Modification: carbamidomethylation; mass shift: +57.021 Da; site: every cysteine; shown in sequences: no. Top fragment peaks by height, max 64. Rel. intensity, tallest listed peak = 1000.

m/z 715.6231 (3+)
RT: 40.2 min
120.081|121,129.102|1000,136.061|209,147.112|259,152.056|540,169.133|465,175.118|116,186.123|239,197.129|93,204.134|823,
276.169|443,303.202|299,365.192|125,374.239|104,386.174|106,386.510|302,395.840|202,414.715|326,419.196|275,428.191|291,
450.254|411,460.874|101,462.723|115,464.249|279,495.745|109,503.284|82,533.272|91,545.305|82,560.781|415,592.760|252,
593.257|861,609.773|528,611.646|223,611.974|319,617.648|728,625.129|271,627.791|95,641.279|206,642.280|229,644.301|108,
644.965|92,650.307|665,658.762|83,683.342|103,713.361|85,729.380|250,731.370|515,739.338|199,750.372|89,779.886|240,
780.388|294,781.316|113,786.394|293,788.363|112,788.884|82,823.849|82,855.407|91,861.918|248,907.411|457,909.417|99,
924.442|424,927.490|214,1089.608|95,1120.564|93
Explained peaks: y1 = 147.112, y2 = 204.134, y3 = 303.202, y4 = 374.239, y5 = 503.284, y7 = 729.380, y7(2+) = 365.192, y8 = 786.394, y12(2+) = 658.762, b2 = 276.169, y1-H2O = 129.102, y2-H2O = 186.123, y9-H3PO4 = 855.407, y12-H3PO4(2+) = 609.773, b6-H3PO4 = 731.370, b7-H3PO4(2+) = 414.715, b8-H3PO4 = 927.490, b8-H3PO4(2+) = 464.249, imm(F) = 120.081
Best match: KFS[Phospho]KEEPVS[Phospho]S[Phospho]GPEEAVGK
Chance of being right: 0.90
Not ruled out: none in contention
Modified residues: phosphorylation on S3, phosphorylation on S9 and phosphorylation on S10
Mass error: -2.0 ppm
Bond coverage: 9 of 17
Protein match: Nucleolar protein 56 (NOP56, O00567)
Residues whose order the peaks leave open: K1-F2, S3-E6, P7-S10, P12-E13

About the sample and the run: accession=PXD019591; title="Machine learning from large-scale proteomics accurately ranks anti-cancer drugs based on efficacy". Organism of origin: Homo sapiens. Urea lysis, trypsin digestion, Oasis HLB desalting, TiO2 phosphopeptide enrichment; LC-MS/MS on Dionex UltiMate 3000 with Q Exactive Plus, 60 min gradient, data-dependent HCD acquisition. Cleaved with trypsin. Instrument = Q Exactive Plus; fragmentation = HCD.